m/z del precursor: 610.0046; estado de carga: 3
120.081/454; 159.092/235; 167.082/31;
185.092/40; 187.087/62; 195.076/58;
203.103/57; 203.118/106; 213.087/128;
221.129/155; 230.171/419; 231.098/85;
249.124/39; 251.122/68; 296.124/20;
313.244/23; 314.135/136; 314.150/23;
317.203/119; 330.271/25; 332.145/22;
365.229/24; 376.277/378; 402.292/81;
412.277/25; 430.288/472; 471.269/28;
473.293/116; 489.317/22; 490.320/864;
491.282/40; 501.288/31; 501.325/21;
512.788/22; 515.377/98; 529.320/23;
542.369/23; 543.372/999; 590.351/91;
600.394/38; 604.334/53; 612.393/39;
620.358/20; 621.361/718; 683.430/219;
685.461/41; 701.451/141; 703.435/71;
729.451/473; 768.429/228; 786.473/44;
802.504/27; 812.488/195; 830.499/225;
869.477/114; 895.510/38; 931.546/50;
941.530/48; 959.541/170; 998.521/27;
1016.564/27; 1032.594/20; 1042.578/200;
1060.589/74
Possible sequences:
  (+229.16)-SLLWTETFMNK(+229.16)	99%
Mods: a TMT 6/10/11-plex tag on the N-terminus and a TMT 6/10/11-plex tag on K11
Formula: C79[13C]8H136N16[15N]2O22S
Explained intensity: 84%
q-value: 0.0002
Labelled peaks:
- 120.081: F immonium
- 159.092: W immonium
- 203.103: int. TE-CO
- 213.087: int. TE-H2O
- 221.129: int. TF-CO
- 230.171: whole tag
- 231.098: int. TE
- 249.124: int. TF
- 314.135: int. TET-H2O
- 317.203: b1
- 332.145: int. TET
- 376.277: y1
- 402.292: a2
- 412.277: b2-H2O
- 430.288: b2
- 473.293: y2-NH3
- 490.320: y2
- 515.377: a3
- 543.372: b3
- 604.334: prec-NH3+++
- 621.361: y3
- 729.451: b4
- 768.429: y4
- 802.504: a5
- 812.488: b5-H2O
- 830.499: b5
- 869.477: y5
- 931.546: a6
- 941.530: b6-H2O
- 959.541: b6
- 998.521: y6
- 1032.594: a7
- 1042.578: b7-H2O
- 1060.589: b7

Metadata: Species in the dataset: Homo sapiens and Mus musculus. Recorded for this sample: material: patient-derived xenograft tumor; clinical group: ER-positive breast cancer; fraction: 05. Protein digestion was performed with trypsin. Fragmentation by HCD; spectra measured on LTQ Orbitrap.